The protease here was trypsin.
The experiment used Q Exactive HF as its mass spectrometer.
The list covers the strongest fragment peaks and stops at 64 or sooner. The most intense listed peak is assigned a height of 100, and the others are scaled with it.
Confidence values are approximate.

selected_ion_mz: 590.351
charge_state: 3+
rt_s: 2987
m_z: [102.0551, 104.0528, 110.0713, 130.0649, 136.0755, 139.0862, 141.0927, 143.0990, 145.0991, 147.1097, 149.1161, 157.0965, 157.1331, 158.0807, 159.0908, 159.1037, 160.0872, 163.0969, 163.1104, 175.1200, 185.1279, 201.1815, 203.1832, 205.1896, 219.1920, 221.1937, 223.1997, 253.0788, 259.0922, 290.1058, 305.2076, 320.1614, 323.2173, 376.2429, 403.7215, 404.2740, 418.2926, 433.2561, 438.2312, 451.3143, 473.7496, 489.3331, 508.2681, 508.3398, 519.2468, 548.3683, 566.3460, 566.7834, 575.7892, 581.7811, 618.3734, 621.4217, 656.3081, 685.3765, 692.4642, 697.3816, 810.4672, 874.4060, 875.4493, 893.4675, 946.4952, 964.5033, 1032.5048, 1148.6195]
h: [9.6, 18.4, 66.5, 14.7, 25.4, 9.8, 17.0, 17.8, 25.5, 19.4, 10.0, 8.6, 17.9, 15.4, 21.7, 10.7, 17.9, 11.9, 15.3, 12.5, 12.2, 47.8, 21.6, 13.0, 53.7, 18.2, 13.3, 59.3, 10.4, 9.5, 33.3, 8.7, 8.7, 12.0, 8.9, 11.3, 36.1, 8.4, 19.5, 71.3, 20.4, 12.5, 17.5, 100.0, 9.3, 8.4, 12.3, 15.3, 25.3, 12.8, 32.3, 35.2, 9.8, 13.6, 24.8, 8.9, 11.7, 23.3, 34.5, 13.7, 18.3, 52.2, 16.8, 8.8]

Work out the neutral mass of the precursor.
1768.031 Da; that is (m/z − 1.00728) times 3.

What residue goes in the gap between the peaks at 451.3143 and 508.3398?
The gap comes to 57.0255. The residue that fits is glycine (G), residue mass 57.0215.

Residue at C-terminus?
Lysine, i.e. K.

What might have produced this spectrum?
1. (itraq8)-LAEMGSAIALGK(itraq8) (firm, 99%)

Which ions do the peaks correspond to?
y2 508.3398
y1 451.3143
b7 964.5033
b1 418.2926
y3 621.4217
b6-18 875.4493
b3 618.3734
y4 692.4642
immonium M 104.0528
b7-18 946.4952
b6 893.4675
b2 489.3331
immonium E 102.0551
b9 1148.6195

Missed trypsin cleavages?
No, none.

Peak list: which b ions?
b1, b2, b3, b6, b7 and b9.

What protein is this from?
Protein disulfide-isomerase (C7M84_022855, A0A423U5I3), residues 104 to 115; number of other genes with the same peptide: 2.